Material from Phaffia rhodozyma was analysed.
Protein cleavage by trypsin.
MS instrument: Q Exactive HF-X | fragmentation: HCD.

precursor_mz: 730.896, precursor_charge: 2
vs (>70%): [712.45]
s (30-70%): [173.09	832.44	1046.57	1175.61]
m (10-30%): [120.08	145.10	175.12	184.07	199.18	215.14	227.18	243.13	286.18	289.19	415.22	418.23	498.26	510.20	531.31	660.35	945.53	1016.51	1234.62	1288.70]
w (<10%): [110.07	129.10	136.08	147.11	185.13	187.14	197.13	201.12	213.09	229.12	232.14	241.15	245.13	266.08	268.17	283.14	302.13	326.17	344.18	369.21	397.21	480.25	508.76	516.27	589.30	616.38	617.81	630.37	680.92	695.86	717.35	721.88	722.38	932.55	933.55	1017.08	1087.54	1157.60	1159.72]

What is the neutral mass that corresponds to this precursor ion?
1459.777 Da, calculated as (m/z − 1.00728) × 2.

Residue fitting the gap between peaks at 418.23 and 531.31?
Observed difference: 113.08. Matching residue: leucine or isoleucine (L/I). Residue mass: 113.08.

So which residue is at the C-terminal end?
Lysine (K)

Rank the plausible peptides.
TAIETLTAELEAAK
Match confidence: 0.99

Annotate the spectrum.
147.11 y1 +K, 289.19 y3 +AA, 418.23 y4 +E, 531.31 y5 +L, 660.35 y6 +E, 832.44 y8 +TA, 945.53 y9 +L, 1046.57 y10 +T, 1175.61 y11 +E, 1288.70 y12 +I, 173.09 b2 +TA, 286.18 b3 +I, 415.22 b4 +E, 516.27 b5 +T, 129.10 y1-H2O, 201.12 y2-NH3, 1157.60 y11-H2O, 268.17 b3-H2O, 397.21 b4-H2O, 498.26 b5-H2O, 145.10 a2, 722.38 p-NH3^2, 185.13 int AI, 187.14 int TL-CO, 197.13 int TL-H2O, 215.14 int TL, 243.13 int IE, 302.13 int TAE, 326.17 int IET-H2O, 344.18 int IET

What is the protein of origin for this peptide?
Uncharacterized conserved coiled-coil protein (A0A0F7STG2), residues 909 to 922.

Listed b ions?
b2, b3, b4 and b5.

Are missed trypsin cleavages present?
None present.